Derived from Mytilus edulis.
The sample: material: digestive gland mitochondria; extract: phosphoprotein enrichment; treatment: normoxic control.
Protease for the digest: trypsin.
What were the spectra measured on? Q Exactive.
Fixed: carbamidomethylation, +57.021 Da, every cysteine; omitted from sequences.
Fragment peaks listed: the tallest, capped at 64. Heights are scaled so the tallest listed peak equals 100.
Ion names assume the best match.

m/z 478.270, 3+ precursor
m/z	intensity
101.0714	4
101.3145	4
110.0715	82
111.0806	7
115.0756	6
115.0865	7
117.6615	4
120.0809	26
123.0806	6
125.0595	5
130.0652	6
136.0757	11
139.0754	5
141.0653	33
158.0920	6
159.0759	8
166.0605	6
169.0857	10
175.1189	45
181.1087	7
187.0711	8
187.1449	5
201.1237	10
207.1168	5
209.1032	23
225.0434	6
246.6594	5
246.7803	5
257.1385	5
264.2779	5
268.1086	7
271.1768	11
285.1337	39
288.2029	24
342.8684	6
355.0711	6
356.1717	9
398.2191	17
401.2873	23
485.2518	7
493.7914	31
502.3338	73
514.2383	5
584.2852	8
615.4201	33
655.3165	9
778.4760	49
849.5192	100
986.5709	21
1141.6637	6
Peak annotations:
- y(1)+, 175.1189
- y(2)+, 288.2029
- y(3)+, 401.2873
- y(4)+, 502.3338
- y(5)+, 615.4201
- y(6)+, 778.4760
- y(7)+, 849.5192
- y(8)+, 986.5709
- y(8)++, 493.7914
- b(2)+, 187.0711
- b(5)+, 584.2852
- b(6)+, 655.3165
- y(1)-NH3+, 158.0920
- y(2)-NH3+, 271.1768
- a(2)+, 159.0759
- internal HA-CO, 181.1087
- internal HA, 209.1032
- internal FH-CO, 257.1385
- internal FH, 285.1337
- internal FHA, 356.1717
- internal IFH, 398.2191
- internal HAYI, 485.2518
- H immonium, 110.0715
- F immonium, 120.0809
- Y immonium, 136.0757
Candidate peptides:
1. ADIFHAYITLLR - confident
Elemental formula: C68H105N17O17; Monoisotopic mass: 1431.7874 Da; Matched intensity: 80%; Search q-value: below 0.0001; Protein's organism: Mytilus edulis; Precursor neutral mass: 1431.788 Da; Stretches of unproven order: A1-D2, I3-F4